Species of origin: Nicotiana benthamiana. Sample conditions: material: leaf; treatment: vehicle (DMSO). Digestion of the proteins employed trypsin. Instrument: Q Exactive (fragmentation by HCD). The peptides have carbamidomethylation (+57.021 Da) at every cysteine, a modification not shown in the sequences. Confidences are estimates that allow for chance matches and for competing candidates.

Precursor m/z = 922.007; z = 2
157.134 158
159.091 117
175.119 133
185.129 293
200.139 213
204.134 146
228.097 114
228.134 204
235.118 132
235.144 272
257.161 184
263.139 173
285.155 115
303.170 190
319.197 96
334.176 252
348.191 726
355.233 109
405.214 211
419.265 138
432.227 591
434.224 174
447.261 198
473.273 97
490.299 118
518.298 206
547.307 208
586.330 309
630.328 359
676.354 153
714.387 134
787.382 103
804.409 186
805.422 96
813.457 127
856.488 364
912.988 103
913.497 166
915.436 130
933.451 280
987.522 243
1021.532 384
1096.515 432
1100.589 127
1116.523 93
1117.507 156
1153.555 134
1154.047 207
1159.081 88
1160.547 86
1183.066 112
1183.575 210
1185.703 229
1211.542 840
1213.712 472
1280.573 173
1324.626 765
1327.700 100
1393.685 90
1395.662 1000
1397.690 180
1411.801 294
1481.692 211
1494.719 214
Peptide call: unknown
Observed mass: 1841.999 Da